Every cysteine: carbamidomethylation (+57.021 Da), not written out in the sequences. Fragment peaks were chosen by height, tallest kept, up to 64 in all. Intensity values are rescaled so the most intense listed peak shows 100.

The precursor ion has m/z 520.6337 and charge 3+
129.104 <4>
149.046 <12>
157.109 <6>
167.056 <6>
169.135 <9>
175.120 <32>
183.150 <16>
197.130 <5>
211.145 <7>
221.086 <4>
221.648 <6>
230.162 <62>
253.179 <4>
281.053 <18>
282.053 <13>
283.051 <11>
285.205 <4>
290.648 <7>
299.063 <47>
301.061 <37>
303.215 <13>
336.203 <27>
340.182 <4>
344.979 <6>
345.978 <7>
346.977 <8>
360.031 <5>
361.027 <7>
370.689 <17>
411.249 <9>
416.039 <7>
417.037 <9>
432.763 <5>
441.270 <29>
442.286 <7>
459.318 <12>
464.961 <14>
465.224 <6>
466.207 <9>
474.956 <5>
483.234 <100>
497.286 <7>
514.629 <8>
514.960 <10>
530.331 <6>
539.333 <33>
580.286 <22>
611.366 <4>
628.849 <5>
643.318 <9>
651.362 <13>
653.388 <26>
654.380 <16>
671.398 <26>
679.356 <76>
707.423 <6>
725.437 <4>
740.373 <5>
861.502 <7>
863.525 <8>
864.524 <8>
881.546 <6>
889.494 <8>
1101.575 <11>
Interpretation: RPNDPVPIPDKRR (confident)
Modified residues: none | Molecular formula: C67H114N24O19 | Precursor mass error: +6.4 ppm | Explained intensity: 66% | Measured neutral mass: 1558.879 Da | Stretches of unproven order: R1-D4, P7-I8, P9-D10, K11-R12
Interpreted peaks:
157.109	y1-H2O
169.135	internal PV-CO
175.120	y1
183.150	internal PI-CO
197.130	internal PV
211.145	internal PI
221.648	y3-NH3++
230.162	y3++
285.205	internal KR
290.648	b5++
336.203	y5++
340.182	b6++
432.763	y7-NH3++
441.270	y7++
459.318	y3
465.224	b4-H2O
466.207	b4-NH3
483.234	b4
497.286	internal PDKR
514.629	prec-H2O+++
514.960	prec-NH3+++
530.331	y9-H2O++
539.333	y9++
580.286	b5
651.362	a6
653.388	y5-H2O
671.398	y5
679.356	b6
707.423	internal PIPDKR
861.502	a8
863.525	y7-H2O
864.524	y7-H2O 13C
889.494	b8
1101.575	b10

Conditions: organism=Homo sapiens. Proteins were cut into peptides with trypsin. Fragmentation | HCD.